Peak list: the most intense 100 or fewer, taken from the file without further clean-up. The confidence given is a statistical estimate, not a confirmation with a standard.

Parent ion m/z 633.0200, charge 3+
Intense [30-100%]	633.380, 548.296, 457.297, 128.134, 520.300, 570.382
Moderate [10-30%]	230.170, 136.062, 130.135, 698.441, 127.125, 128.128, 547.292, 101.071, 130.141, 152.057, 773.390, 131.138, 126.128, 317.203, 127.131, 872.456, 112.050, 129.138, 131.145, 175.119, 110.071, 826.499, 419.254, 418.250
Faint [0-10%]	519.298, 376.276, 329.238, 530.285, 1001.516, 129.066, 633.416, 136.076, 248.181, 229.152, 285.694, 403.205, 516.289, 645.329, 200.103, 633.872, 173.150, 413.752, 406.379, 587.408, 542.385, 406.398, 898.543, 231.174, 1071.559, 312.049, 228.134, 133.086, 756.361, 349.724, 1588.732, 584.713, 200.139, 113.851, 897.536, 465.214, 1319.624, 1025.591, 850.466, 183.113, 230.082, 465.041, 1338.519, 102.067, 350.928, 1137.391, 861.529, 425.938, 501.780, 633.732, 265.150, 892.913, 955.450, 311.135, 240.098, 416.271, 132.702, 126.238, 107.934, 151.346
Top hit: [TMT6plex]-VQLQQAQVQELNNR (99%)
Modifications: a TMT 6/10/11-plex tag on the N-terminus; Elemental formula: C77[13C]4H138N25[15N]O26; Theoretical neutral mass: 1896.0380 Da; Error: +0.1 ppm; Share of listed intensity explained: 45%; Backbone bonds with an ion: 12 of 13; Source protein: Isoform 3 of Dystonin (DST, Q03001-3); Species: Homo sapiens; Observed mass: 1896.038 Da; Residues whose order the peaks leave open: none
Fragment annotation:
* 175.12 = y1
* 403.21 = y3
* 516.29 = y4
* 645.33 = y5
* 773.39 = y6
* 872.46 = y7
* 1071.56 = y9
* 329.24 = b1
* 457.30 = b2
* 570.38 = b3
* 698.44 = b4
* 826.50 = b5
* 897.54 = b6
* 1025.59 = b7
* 756.36 = y6-NH3
* 542.39 = a3
* 101.07 = imm. Q
* 230.17 = intact tag
* 126.13 = reporter ion
* 127.13 = reporter ion
* 127.13 = reporter ion
* 128.13 = reporter ion
* 128.13 = reporter ion
* 129.14 = reporter ion
* 130.14 = reporter ion
* 130.14 = reporter ion
* 131.14 = reporter ion
* 131.15 = reporter ion
* 231.17 = intact tag M+1

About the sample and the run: Sample species: Homo sapiens. The proteins were cleaved with trypsin. These spectra were measured on Q Exactive HF-X. Fragment peaks have been charge-reduced to 1+ wherever their charge could be determined.